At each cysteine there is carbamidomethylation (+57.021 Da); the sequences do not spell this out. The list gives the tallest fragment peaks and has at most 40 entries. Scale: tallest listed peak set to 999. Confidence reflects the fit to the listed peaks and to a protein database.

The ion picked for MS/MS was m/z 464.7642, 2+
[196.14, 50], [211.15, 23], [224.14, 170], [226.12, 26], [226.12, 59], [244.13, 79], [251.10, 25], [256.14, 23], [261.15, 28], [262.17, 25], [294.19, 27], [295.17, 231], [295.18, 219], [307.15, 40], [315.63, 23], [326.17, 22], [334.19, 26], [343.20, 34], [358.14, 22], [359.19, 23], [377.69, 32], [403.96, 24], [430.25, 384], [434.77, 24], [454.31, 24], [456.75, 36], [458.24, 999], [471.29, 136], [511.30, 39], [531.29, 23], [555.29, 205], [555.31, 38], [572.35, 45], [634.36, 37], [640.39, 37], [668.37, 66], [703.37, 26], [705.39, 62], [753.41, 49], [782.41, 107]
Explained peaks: 458.24 -> b5, 555.29 -> b6, 471.29 -> y4, 782.41 -> b8, 244.13 -> y2-NH3, 668.37 -> b7, 261.15 -> y2
Best candidate: TKNGGPLNK
Reliability: fairly high, 90%
Mods: none
Precursor mass error: +0.1 ppm
Intensity explained: 45%
Cleavages seen: 4 of 8
Source protein: Pheromone-regulated membrane protein (PRM3, A6ZW61)
Position in protein: 44-52
Neutral mass: 927.514 Da
Order not shown by the fragments: T1-G5

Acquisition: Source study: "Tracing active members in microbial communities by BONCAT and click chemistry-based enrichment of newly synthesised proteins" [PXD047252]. Organisms in this study: Saccharomyces cerevisiae and Escherichia coli str. K-12 substr. W3110. Conditions of this sample: extract: newly synthesised protein eluate (amino acid-blocked streptavidin beads). Proteolysis was carried out with trypsin. The peptides were measured on Bruker Daltonics timsTOF series.